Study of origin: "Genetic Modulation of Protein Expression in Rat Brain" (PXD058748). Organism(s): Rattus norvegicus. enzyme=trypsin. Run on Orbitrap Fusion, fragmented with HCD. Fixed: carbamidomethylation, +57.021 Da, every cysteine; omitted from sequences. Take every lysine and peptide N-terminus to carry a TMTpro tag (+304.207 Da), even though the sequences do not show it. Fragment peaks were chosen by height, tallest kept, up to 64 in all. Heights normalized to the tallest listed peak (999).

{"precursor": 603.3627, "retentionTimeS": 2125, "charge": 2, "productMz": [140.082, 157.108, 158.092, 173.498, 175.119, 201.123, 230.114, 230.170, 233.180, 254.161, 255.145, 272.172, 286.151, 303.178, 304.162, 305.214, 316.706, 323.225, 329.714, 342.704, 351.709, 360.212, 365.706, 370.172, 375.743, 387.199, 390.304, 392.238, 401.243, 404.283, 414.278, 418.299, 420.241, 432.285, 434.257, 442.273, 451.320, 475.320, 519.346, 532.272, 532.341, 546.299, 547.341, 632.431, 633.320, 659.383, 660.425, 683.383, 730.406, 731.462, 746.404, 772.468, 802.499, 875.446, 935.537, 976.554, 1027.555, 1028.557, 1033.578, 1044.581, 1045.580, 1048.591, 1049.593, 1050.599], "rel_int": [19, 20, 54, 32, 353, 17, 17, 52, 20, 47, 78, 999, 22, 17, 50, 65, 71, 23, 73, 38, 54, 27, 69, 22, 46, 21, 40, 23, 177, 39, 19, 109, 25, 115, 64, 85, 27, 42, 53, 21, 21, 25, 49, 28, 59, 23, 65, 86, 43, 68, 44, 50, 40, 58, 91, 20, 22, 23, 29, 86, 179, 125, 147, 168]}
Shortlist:
1) ELLAATQR, 99%
Calculated mass: 1204.7100 Da
Error: +0.7 ppm
Share of listed intensity explained: 22%
Cleavages seen: 7 of 7
Source protein: Metabotropic glutamate receptor 2 (Grm2, P31421)
Residues: 277-284
Protein's organism: Rattus norvegicus
Neutral mass: 1204.711 Da
Order not shown by the fragments: none
Identified fragments: y_1 = 175.119; b_4 = 731.462; b_3 = 660.425; intact tag = 305.214; b_1 = 434.257; y_1-17 = 158.092; a_2 = 519.346; y_7 = 772.468; b_2 = 547.341; b_5 = 802.499; a_3 = 632.431; y_5 = 546.299; y_6 = 659.383; y_2-17 = 286.151; y_3-17 = 387.199; y_1-18 = 157.108; y_2 = 303.178